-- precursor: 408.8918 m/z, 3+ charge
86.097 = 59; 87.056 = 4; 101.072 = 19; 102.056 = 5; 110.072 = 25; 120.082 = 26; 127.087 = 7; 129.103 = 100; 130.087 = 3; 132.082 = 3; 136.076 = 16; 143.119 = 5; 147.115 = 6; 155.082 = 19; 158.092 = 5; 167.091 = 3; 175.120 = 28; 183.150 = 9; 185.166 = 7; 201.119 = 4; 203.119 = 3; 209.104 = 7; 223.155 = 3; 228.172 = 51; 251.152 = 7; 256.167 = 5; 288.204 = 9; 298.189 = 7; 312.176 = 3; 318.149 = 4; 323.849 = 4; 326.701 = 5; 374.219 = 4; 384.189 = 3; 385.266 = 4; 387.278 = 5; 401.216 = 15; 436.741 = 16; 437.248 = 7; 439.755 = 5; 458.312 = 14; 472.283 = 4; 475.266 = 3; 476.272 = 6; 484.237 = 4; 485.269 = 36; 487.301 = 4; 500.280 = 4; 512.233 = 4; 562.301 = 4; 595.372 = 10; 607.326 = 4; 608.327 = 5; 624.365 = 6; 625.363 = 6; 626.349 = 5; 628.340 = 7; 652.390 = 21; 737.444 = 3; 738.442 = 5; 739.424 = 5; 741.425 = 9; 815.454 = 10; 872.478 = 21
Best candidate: (+57.02)-AFAHLQVPER
Confidence in the match: fair
Measured neutral mass: 1223.654 Da
Peak annotations: 86.10 [imm(L/I)]; 175.12 [y1+]; 120.08 [imm(F)]; 110.07 [imm(H)]; 101.07 [a1+]; 401.22 [y3+]; 741.43 [y6+]; 628.34 [y5+]; 158.09 [y1-NH3+]; 102.06 [imm(E)]; 500.28 [y4+]; 484.24 [b4+]; 475.27 [y8++]; 384.19 [y3-NH3+]

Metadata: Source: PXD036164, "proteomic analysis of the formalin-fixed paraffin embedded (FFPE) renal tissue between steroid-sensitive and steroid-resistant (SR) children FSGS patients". The sample was taken from Homo sapiens. Sample details: material: kidney biopsy, formalin-fixed paraffin-embedded; clinical group: focal segmental glomerulosclerosis (children). For digestion, trypsin was used. MS2 spectra: HCD, acquired on Q Exactive HF.